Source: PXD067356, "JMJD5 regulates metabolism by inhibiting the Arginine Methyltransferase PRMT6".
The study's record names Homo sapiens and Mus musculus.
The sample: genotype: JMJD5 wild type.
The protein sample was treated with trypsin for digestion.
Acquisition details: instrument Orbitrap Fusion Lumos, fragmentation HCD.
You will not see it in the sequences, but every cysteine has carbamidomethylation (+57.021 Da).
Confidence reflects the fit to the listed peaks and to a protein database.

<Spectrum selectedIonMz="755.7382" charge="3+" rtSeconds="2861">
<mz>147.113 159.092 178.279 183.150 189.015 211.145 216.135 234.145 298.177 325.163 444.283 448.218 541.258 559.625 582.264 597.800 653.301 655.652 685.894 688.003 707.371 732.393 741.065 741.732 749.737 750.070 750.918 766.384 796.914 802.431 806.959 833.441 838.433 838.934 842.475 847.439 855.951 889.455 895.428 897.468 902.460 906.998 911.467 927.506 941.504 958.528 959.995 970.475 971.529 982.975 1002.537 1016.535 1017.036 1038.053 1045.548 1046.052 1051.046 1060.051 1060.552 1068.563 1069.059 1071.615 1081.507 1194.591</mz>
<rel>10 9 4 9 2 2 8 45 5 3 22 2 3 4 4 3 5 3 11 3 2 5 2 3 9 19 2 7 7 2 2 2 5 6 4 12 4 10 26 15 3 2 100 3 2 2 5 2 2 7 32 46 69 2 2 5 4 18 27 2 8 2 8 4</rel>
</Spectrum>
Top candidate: (-17.03)-QGRQEALEWLIRETQPISK (99%)
PTMs: cyclisation to pyroglutamate on the N-terminus; Molecular formula: C100H161N29O31; Mass error: +0.6 ppm; Explained intensity: 82%; Backbone bonds with an ion: 16 of 18; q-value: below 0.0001; Organism: Homo sapiens; Observed mass: 2264.193 Da
Fragment annotation: 147.11: y1; 234.15: y2; 444.28: y4; 802.43: y7; 958.53: y8; 1071.62: y9; 685.89: y11^2; 806.96: y13^2; 842.48: y14^2; 907.00: y15^2; 325.16: b3; 582.26: b5; 653.30: b6; 766.38: b7; 895.43: b8; 448.22: b8^2; 1081.51: b9; 541.26: b9^2; 1194.59: b10; 597.80: b10^2; 732.39: b12^2; 796.91: b13^2; 847.44: b14^2; 911.47: b15^2; 960.00: b16^2; 1016.54: b17^2; 1060.05: b18^2; 216.14: y2-18; 941.50: y8-17; 838.43: b14-18^2; 902.46: b15-18^2; 1051.05: b18-18^2; 749.74: precursor-18^3; 750.07: precursor-17^3; 183.15: int PI-28; 211.15: int PI; 298.18: int PIS; 159.09: immonium W; 838.93: b14-18^2 M+1; 1017.04: b17^2 M+1; 1060.55: b18^2 M+1